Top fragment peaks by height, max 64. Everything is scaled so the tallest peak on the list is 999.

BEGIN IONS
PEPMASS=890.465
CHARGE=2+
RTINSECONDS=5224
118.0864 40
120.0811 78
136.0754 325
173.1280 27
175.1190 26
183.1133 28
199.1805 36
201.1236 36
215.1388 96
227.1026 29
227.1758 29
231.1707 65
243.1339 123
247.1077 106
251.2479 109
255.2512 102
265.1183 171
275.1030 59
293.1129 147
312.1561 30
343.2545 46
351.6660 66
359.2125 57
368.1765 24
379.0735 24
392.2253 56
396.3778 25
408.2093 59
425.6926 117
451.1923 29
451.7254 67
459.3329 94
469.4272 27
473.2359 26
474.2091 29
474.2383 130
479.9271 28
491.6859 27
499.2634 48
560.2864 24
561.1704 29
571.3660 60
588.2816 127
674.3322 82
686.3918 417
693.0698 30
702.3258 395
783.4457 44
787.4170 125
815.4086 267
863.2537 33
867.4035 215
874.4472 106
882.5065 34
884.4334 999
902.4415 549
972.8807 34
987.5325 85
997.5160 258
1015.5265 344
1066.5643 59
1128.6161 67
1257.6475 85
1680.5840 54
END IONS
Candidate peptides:
- [TMT6plex]-EDNNLSLIEYELV | almost certain, 99%
Molecular formula: C76[13C]4H127N16[15N]O28; Bonds covered: 11 of 12; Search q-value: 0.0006; Measured neutral mass: 1778.915 Da; Residues whose order the peaks leave open: Y10-E11
Labelled peaks: 118.0864 = y1; 136.0754 = imm Y; 173.1280 = int. LS-CO; 183.1133 = int. LS-H2O; 199.1805 = int. LI-CO; 201.1236 = int. LS; 215.1388 = int. IE-CO; 227.1758 = int. LI; 231.1707 = y2; 243.1339 = int. IE; 265.1183 = int. EY-CO; 275.1030 = int. EY-H2O; 293.1129 = int. EY; 359.2125 = b1; 474.2383 = b2; 560.2864 = a3; 588.2816 = b3; 674.3322 = a4; 702.3258 = b4; 787.4170 = a5; 815.4086 = b5; 874.4472 = a6; 884.4334 = b6-H2O; 902.4415 = b6; 987.5325 = a7; 997.5160 = b7-H2O; 1015.5265 = b7; 1128.6161 = b8; 1257.6475 = b9

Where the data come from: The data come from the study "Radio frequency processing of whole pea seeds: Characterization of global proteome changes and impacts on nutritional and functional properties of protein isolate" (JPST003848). Taxonomy: Lathyrus oleraceus subsp. oleraceus. Recorded for this sample: material: seed protein isolate. The peptides result from digestion with trypsin. The measurements were made on Q Exactive.